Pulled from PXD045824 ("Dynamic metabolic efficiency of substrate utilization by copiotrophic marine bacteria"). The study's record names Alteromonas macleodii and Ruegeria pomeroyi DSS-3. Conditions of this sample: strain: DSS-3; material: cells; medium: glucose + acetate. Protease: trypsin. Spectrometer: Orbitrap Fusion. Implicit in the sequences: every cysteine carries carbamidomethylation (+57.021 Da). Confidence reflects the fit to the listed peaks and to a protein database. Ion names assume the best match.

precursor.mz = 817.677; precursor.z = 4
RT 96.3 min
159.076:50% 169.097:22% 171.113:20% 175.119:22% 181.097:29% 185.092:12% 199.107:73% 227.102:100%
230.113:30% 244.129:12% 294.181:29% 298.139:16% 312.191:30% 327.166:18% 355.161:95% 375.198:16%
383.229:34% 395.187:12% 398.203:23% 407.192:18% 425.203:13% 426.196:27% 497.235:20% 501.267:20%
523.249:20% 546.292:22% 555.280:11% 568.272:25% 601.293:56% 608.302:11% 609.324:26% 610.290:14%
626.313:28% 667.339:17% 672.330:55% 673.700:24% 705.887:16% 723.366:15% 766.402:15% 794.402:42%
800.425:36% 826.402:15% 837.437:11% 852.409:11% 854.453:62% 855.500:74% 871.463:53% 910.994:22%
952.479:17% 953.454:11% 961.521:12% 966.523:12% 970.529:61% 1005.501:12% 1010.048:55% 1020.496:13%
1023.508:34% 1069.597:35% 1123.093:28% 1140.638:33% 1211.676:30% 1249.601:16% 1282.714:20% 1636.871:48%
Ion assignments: 175.119 y(1) +R, 375.198 y(3) +AE, 601.293 y(5) +PE, 672.330 y(6) +A, 800.425 y(7) +K, 871.463 y(8) +A, 970.529 y(9) +V, 1069.597 y(10) +V, 1140.638 y(11) +A, 1211.676 y(12) +A, 1282.714 y(13) +A, 705.887 y(14)^2 +Q, 1636.871 y(16) +PE, 546.292 y(16)^3, 854.453 y(17)^2 +A, 910.994 y(18)^2 +L, 961.521 y(19)^2 +T, 1010.048 y(20)^2 +P, 673.700 y(20)^3, 1123.093 y(22)^2 +PE, 159.076 b(2) +SA, 230.113 b(3) +A, 327.166 b(4) +P, 398.203 b(5) +A, 952.479 b(10), 1023.508 b(11) +A, 1249.601 b(13) +PE, 1005.501 b(11)-H2O, 169.097 internal AP, 171.113 internal AV, 181.097 internal PT-H2O, 199.107 internal PT, 227.102 internal PE, 294.181 internal PTL-H2O, 298.139 internal APE, 312.191 internal PTL, 355.161 internal PEQ, 383.229 internal PTLA, 425.203 internal PEPT, 426.196 internal APEQ, 497.235 internal PEQAA, 523.249 internal PAPEQ, 555.280 internal PEQSL, 568.272 internal PEQAAA, 609.324 internal PEPTLA, 626.313 internal PEQSLA
Assignment: SAAPAPEQSLAPEPTLAPEQAAAVVAKAPEAER
How sure: almost certain, 99%
Competing matches: none in contention
Molecular formula: C142H231N39O49; Share of listed intensity explained: 82%; Bonds covered: 23 of 32; Source protein: Uncharacterized protein (SPO1352a, V5V0J8); Measured neutral mass: 3266.679 Da